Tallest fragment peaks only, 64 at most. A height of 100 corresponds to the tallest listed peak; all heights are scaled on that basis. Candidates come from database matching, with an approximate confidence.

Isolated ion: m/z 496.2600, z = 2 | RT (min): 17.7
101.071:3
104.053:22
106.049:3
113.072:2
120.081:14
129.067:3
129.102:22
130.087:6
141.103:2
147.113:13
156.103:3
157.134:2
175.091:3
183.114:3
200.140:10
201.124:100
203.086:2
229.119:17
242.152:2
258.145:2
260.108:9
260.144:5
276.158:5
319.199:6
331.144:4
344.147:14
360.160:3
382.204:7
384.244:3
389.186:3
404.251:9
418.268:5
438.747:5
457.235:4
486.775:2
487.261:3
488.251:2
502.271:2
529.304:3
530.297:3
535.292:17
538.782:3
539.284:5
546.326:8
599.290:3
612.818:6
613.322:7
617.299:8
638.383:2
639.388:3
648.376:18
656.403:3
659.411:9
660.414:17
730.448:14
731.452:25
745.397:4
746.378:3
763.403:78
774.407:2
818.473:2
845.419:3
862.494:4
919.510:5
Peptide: DIDLMKEK, probability 0.50; or DLDLMKEK, probability 0.50
These differ only by I and L, which have the same mass.
Peak assignments (first sequence): {"y1": 147.113, "y2": 276.158, "y3": 404.251, "y4": 535.292, "y5": 648.376, "y6": 763.403, "y6^2": 382.204, "y7^2": 438.747, "b2": 229.119, "b3": 344.147, "y1-H2O": 129.102, "y1-NH3": 130.087, "y2-H2O": 258.145, "y6-H2O": 745.397, "y6-NH3": 746.378, "a2": 201.124, "internal MK": 260.144, "internal DLM": 360.160, "internal MKE": 389.186, "internal DLMK": 488.251, "internal LMKE": 502.271, "imm. M": 104.053}

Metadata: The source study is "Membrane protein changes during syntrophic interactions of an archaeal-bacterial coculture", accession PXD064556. The study covers Nitratidesulfovibrio vulgaris str. Hildenborough and Methanococcus maripaludis S2. Recorded for this sample: treatment: monoculture; material: whole cells; medium: CCMA medium, anaerobic, 37 °C; time: stationary phase. Peptides were generated by digestion with trypsin. Setup: Orbitrap Exploris 480, HCD.